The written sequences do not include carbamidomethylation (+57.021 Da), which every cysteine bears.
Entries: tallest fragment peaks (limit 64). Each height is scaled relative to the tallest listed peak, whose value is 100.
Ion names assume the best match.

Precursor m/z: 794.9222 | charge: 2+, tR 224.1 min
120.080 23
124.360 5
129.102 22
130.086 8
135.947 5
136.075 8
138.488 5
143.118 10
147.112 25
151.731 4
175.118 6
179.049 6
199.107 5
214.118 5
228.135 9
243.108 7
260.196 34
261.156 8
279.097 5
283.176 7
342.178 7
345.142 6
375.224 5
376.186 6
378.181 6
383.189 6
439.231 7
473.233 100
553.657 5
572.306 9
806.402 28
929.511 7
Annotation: 129.10 y_1-H2O, 130.09 y_1-NH3, 136.08 Y immonium, 147.11 y_1, 214.12 internal NV, 228.14 internal LN, 261.16 y_3, 376.19 y_4, 383.19 internal AVPN(+0.98), 439.23 b_6-H2O, 473.23 y_5, 572.31 y_6, 806.40 y_8
Ranking:
1) GTGIGALNVYAVPN(+0.98)GGK	90%
Modifications: deamidation on N14
Elemental formula: C70H113N19O23
Calculated mass: 1587.8257 Da
Share of listed intensity explained: 60%
Bond coverage: 6 of 16
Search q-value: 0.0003
Measured neutral mass: 1587.830 Da
Residues the ladder does not order: G1-V9, Y10-A11

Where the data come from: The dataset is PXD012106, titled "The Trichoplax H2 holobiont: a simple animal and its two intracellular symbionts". The material is from Trichoplax sp. H2. Experimental condition: material: whole animals. Digested with trypsin. The measurements used Q Exactive as the mass spectrometer and HCD for fragmentation.